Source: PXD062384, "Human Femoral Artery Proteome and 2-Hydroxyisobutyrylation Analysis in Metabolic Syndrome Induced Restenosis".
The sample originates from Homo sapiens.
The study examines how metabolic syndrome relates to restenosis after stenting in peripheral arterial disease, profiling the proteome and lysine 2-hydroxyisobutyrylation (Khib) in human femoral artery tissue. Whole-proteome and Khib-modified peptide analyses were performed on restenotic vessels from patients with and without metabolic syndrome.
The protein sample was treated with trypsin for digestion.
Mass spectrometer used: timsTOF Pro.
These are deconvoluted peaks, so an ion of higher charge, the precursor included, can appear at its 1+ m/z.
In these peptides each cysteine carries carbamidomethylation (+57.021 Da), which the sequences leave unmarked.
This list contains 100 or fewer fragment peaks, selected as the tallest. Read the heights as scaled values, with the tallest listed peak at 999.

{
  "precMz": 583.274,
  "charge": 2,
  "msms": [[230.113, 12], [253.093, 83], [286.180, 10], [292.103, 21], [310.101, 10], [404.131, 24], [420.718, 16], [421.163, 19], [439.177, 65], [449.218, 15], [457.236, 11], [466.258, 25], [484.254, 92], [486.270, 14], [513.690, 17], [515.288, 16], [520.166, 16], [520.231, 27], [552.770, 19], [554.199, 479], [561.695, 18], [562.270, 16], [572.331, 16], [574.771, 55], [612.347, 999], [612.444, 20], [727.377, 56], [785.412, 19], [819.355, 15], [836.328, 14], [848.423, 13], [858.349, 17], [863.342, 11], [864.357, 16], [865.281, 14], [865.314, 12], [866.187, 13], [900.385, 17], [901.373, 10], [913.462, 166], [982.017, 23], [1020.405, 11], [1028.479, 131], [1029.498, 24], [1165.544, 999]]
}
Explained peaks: 515.288 [y4]; 612.347 [y5 +P]; 727.377 [y6 +D]; 913.462 [y7 +W]; 457.236 [y7^2]; 1028.479 [y8 +D]; 253.093 [b2 +HD]; 439.177 [b3 +W]; 554.199 [b4 +D]; 863.342 [b7 +PPD]; 421.163 [b3-H2O]; 574.771 [precursor-NH3^2]; 1165.544 [precursor]
Proposed sequence: HDWDPPDRK (prob. 0.99)
Modifications: none; Cleavages seen: 6 of 8; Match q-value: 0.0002; Protein match: Sorbin and SH3 domain-containing protein 2 (SORBS2, O94875); Position in protein: 191-199